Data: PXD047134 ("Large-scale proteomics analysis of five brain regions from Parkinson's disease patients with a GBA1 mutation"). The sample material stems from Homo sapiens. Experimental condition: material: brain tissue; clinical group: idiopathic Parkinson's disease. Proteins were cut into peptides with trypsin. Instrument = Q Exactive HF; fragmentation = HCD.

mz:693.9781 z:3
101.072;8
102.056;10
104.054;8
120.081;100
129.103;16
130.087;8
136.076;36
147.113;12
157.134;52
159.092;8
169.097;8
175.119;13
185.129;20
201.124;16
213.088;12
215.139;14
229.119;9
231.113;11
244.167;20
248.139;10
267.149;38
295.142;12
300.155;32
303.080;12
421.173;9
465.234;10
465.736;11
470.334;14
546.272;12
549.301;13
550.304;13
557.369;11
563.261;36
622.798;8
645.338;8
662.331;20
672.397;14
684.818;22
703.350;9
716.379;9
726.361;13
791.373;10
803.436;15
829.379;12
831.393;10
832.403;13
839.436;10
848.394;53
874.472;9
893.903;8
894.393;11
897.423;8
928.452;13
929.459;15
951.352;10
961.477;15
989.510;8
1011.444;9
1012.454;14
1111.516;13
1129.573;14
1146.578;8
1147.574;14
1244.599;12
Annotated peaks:
175.12 → y1 +R
563.26 → y5
662.33 → y6 +V
791.37 → y7 +E
848.39 → y8 +G
961.48 → y9 +L
1129.57 → y11 +PA
300.16 → b3 +ELG
951.35 → b9
102.06 → a1
215.14 → a2
104.05 → imm(M)
120.08 → imm(F)
Suggested sequence: ELGDDCNFGPALGEVGEAMR (0.90)
Modified residues: none | Chemical formula: C86H134N24O32S2 | Mass error: +4.2 ppm | Matched intensity: 33% | Species: Homo sapiens